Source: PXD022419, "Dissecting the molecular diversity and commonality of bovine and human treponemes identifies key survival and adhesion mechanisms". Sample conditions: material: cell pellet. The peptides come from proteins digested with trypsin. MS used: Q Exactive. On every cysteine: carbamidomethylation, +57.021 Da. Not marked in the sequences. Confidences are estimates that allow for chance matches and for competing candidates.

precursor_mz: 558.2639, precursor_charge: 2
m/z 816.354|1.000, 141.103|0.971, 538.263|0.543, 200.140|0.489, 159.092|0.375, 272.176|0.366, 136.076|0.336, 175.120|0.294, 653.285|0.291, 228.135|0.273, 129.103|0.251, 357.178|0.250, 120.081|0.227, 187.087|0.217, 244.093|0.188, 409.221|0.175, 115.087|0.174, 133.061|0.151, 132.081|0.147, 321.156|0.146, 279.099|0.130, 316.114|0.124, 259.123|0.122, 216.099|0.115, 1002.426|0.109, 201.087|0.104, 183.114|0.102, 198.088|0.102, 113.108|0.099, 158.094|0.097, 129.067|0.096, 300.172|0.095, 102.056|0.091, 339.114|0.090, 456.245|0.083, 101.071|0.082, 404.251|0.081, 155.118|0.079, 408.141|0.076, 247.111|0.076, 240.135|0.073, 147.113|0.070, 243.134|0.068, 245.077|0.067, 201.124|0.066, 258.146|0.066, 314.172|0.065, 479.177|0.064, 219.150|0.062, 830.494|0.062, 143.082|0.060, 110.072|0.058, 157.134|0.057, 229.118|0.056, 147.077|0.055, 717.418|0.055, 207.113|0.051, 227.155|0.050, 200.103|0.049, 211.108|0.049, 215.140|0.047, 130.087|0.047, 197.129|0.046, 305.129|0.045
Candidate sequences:
1) LWYDEAYR [99%]
Modifications: none
Elemental formula: C53H70N12O15
Calculated mass: 1114.5084 Da
Backbone bonds with an ion: 6 of 7
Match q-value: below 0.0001
Measured neutral mass: 1114.513 Da
Order not shown by the fragments: A6-Y7
Fragment ions: 175.120 y1, 409.221 y3, 538.263 y4, 653.285 y5, 816.354 y6, 1002.426 y7, 300.172 b2, 158.094 y1-NH3, 321.156 y2-NH3, 272.176 a2, 316.114 int(DEA), 408.141 int(YDE), 479.177 int(YDEA), 102.056 imm E, 136.076 imm Y, 159.092 imm W